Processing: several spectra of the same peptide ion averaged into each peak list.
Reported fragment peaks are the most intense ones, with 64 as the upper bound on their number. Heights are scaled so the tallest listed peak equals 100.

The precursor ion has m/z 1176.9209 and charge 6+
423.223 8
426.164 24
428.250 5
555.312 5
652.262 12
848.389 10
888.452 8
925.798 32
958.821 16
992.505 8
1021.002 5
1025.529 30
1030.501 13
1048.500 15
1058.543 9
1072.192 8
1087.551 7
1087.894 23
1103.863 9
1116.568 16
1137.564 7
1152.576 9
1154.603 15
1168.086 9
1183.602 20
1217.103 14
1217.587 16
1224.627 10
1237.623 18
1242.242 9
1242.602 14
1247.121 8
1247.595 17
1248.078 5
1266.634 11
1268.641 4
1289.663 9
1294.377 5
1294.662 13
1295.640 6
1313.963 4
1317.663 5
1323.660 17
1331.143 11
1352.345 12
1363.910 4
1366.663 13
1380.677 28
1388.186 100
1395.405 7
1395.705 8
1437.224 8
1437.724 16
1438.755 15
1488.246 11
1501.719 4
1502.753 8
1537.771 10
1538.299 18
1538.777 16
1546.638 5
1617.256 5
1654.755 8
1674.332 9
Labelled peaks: y(8) 888.452, y(11)³⁺ +NHK 423.223, y(20)²⁺ 1152.576, y(25)²⁺ 1388.186, y(25)³⁺ 925.798, y(26)²⁺ +V 1437.724, y(26)³⁺ 958.821, y(27)²⁺ +T 1488.246, y(27)³⁺ 992.505, y(28)²⁺ +V 1537.771, y(28)³⁺ 1025.529, y(29)³⁺ +V 1058.543, y(30)³⁺ +S 1087.551, y(31)²⁺ +S 1674.332, y(31)³⁺ 1116.568, y(34)³⁺ +YSL 1237.623, y(38)³⁺ 1352.345, y(39)³⁺ +Q(deam) 1395.405, b(3) +DYF 426.164, b(5) +PE 652.262, b(7) +PV 848.389, b(9) +TV 1048.500, b(23)²⁺ 1247.121, b(24)²⁺ +P 1295.640, b(25)²⁺ +A 1331.143, b(26)²⁺ +V 1380.677, b(27)²⁺ +L 1437.224, b(28)²⁺ +Q(deam) 1501.719, b(31)²⁺ +SSG 1617.256, b(9)-H2O 1030.501, y(30)³⁺ M+1 1087.894
Ranked matches:
- DYFPEPVTVSWNSGALTSGVHTFPAVLQ(deam)SSGLYSLSSVVTVPSSSLGTQTYIC(cam)NVNHKPSNTKVDK (confidence 0.75)
- DYFPEPVTVSWN(deam)SGALTSGVHTFPAVLQSSGLYSLSSVVTVPSSSLGTQTYIC(cam)NVNHKPSNTKVDK (confidence 0.10)

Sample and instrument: Method used for fragmentation: HCD.